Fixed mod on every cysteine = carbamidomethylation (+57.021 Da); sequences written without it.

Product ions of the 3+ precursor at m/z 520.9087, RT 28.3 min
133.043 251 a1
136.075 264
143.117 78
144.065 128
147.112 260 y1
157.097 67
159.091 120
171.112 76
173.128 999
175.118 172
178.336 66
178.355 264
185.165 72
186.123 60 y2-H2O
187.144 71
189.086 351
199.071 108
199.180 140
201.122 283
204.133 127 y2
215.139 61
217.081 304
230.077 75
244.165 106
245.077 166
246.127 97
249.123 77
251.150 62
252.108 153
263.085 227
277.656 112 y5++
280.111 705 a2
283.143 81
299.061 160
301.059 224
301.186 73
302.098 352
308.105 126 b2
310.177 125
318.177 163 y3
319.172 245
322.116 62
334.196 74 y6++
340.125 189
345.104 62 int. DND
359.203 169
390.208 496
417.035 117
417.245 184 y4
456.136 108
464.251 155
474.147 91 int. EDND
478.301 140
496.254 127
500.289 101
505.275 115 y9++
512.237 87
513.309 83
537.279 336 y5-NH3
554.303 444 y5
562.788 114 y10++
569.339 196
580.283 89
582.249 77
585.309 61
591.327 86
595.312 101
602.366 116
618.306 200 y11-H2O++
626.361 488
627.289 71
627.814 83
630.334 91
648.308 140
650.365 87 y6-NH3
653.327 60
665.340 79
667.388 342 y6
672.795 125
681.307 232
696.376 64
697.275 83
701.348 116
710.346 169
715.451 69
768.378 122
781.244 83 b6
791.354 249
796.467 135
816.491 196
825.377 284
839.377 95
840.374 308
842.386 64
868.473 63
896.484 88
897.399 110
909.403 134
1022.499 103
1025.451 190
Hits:
#1 CFEDNDIIHVNGK, confident
Modified residues: only the fixed ones | Molecular formula: C66H101N19O23S | Error: +0.3 ppm | Share of listed intensity explained: 24% | Backbone bonds with an ion: 10 of 12 | Neutral mass: 1559.704 Da | Residues the ladder does not order: C1-F2, N5-D6
Likely co-fragmented peptide: SLDSHIEDQFASGR/3 at m/z 521.25, with y1 175.118, b2 201.122, y3 319.172, y4 390.208, b6 653.327, y6 665.340, b8 897.399, y8 909.403, b9 1025.451

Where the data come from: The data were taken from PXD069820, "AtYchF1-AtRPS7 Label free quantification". Sample: Arabidopsis thaliana. Recorded for this sample: material: whole seedlings; time: 11 days old. Enzyme: trypsin. Fragment spectra were generated by HCD and measured on Orbitrap Fusion Lumos.